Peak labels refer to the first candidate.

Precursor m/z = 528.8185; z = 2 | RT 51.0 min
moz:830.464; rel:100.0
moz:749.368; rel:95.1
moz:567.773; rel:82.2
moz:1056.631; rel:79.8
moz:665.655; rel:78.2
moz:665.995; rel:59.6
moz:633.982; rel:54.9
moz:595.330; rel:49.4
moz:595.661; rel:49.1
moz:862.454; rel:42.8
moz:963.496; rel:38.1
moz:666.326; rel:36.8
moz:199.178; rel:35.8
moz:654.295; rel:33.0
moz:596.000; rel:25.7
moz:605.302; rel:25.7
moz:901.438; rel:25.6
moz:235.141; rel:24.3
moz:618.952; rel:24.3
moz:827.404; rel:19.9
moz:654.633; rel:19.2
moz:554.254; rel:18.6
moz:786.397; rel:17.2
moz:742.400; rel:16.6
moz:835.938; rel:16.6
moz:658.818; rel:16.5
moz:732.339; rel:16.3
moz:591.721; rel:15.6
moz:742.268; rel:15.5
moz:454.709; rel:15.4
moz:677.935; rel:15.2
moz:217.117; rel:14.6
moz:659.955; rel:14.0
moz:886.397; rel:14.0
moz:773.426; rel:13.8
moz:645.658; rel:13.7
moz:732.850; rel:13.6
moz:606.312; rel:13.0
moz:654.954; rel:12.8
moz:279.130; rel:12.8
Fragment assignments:
773.426 → y7
830.464 → y8 +G
199.178 → a2
1056.631 → parent
Possible identities:
1. IIGSIDTLPK | about even
Precursor neutral mass: 1055.622 Da

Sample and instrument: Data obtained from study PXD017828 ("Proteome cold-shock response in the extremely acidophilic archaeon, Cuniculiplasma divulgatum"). The sample analysed here came from Cuniculiplasma divulgatum. Cells bead-beaten in ammonium bicarbonate with protease inhibitors; RapiGest denaturation, DTT/iodoacetamide, overnight trypsin digestion; glycophosphorylase B standard spiked; nanoACQUITY UPLC with SYNAPT G2-Si label-free quantification. Recorded for this sample: strain: S5 (JCM 30642T); material: cells; medium: modified DSMZ medium 88. The digesting enzyme was trypsin.